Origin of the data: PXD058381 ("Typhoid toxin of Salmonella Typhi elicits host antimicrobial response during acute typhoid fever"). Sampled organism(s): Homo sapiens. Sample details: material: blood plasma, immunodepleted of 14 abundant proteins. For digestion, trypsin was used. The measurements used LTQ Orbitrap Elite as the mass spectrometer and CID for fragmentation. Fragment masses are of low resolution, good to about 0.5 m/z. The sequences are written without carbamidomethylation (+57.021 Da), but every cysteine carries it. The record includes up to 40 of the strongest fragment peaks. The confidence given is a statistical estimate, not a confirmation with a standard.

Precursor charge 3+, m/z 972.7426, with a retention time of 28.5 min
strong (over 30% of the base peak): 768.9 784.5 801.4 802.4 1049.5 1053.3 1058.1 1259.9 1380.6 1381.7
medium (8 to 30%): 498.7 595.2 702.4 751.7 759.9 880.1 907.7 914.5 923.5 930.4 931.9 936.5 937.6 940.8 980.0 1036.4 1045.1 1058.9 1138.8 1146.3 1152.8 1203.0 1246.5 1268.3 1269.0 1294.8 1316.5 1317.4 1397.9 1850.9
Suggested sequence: QRQCNNPPPQNGGSPCSGPASETLDCS at M+1
Reliability: speculative, 30%
Competing matches: QRQCNNPPPQN[+0.9840]GGSPCSGPASETLDCS (speculative, 25%)
Peaks accounted for under the best match: {"498.7": "b(8)^2", "595.2": "y(5)", "801.4": "b(6)", "802.4": "b(6) M+1", "931.9": "b(17)-NH3^2 or b(17)-H2O^2", "940.8": "b(17)^2", "1036.4": "y(10)", "1053.3": "b(20)^2", "1268.3": "b(24)^2", "1316.5": "b(11)-H2O or b(25)-H2O^2", "1380.6": "y(13)", "1381.7": "y(13) M+1"}